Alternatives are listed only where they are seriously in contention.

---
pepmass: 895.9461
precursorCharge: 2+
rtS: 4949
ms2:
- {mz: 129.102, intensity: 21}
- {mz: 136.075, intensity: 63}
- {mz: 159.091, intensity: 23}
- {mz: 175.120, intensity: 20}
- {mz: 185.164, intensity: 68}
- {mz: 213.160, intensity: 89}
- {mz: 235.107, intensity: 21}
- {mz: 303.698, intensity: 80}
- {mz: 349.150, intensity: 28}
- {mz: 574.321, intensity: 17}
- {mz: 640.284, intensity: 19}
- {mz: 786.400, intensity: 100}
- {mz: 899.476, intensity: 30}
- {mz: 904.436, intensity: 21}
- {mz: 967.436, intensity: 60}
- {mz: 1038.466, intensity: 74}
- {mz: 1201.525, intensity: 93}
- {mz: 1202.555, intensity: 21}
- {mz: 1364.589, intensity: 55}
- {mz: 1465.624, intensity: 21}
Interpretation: VLITYYASSDDVVSMK (prob. 0.90)
Modified residues: none | Calculated monoisotopic mass: 1789.8808 Da | Error: -1.8 ppm | Share of listed intensity explained: 61% | Backbone bonds with an ion: 6 of 15 | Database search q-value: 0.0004 | Protein's organism: Streptococcus mutans | Stretches of unproven order: V1-L2, S8-K16
Peaks accounted for: 129.10: y1-H2O | 136.08: imm Y | 185.16: a2 | 213.16: b2 | 235.11: internal YA | 967.44: y9 | 1038.47: y10 | 1201.53: y11 | 1364.59: y12 | 1465.62: y13

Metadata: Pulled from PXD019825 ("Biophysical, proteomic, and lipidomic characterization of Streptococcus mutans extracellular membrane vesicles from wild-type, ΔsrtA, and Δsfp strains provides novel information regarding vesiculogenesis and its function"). Organism(s): Streptococcus mutans serotype C. Digestion was done with trypsin. MS instrument: Q Exactive HF.